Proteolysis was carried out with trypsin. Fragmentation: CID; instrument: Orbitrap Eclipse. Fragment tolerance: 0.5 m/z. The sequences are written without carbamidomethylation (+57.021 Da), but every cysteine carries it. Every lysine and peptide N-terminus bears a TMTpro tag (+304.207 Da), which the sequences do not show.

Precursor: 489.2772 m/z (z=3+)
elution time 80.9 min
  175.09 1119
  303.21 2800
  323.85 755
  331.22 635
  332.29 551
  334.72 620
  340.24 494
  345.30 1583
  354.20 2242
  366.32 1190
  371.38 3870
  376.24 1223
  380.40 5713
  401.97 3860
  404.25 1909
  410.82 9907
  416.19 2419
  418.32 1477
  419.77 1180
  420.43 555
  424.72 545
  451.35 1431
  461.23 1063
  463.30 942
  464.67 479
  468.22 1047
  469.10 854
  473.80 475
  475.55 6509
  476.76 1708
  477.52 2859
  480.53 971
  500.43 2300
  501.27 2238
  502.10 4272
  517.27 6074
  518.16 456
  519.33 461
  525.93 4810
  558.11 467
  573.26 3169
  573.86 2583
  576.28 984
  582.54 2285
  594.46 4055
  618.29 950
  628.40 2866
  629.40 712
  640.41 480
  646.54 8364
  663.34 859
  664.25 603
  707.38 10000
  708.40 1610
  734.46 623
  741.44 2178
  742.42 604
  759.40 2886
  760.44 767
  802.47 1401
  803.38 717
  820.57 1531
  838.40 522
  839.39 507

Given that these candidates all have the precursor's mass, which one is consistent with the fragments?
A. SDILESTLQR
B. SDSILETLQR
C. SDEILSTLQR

The answer is B. Ion matches (b and y): 5 for A, 12 for B and 5 for C.

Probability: 99%
Peak annotations:
- 175.09: y1
- 303.21: y2
- 416.19: y3
- 517.27: y4
- 323.85: y5++
- 759.40: y6
- 380.40: y6++
- 480.53: y8++
- 707.38: b4
- 820.57: b5
- 410.82: b5++
- 475.55: b6++
- 525.93: b7++
- 582.54: b8++
- 646.54: b9++
- 741.44: y6-H2O
- 576.28: b3-H2O
- 802.47: b5-H2O
- 401.97: b5-H2O++
- 573.26: b8-H2O++
- 518.16: y4 M+1
- 708.40: b4 M+1
- 760.44: y6 M+1
- 803.38: b5-H2O M+1